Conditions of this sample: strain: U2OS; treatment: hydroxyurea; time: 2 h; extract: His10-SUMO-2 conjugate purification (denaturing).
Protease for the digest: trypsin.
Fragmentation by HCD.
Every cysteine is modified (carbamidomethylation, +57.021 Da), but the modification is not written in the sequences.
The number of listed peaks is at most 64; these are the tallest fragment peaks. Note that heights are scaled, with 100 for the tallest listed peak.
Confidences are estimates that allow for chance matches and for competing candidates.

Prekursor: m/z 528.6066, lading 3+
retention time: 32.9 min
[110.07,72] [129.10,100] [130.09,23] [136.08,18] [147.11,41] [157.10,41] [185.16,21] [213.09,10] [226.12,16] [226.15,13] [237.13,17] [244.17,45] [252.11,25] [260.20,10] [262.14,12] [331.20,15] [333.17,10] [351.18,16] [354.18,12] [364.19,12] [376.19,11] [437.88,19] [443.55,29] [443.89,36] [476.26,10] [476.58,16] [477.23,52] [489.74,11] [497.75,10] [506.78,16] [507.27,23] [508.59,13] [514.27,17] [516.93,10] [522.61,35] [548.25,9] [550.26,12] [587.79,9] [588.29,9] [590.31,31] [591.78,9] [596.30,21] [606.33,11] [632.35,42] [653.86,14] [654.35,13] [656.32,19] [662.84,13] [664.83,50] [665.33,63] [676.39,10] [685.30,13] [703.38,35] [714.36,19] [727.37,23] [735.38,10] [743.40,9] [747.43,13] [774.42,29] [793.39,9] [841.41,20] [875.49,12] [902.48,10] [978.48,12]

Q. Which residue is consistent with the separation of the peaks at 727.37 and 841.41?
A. The peaks are 114.04 apart, matching asparagine (N) with residue mass 114.04.

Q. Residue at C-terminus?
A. It is lysine (K).

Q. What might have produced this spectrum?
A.
1. (+43.01)-LVHNVHNHITNDK (high, 99%)

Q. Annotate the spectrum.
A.
110.07  immonium H
129.10  a1
130.09  y1-NH3
147.11  y1
157.10  b1
237.13  int VH
252.11  int HN
262.14  y2
351.18  int VHN
364.19  y6(2+)
376.19  y3
443.55  y11(3+)
443.89  y11(3+)+i
476.58  y12(3+)
477.23  y4
489.74  y8(2+)
497.75  b8(2+)
507.27  b4
522.61  p-H2O(3+)
587.79  y10-NH3(2+)
588.29  y10-NH3(2+)+i
590.31  y5
596.30  y10(2+)
606.33  b5
656.32  y11-NH3(2+)
664.83  y11(2+)
665.33  y11(2+)+i
714.36  y12(2+)
727.37  y6
743.40  b6
841.41  y7
978.48  y8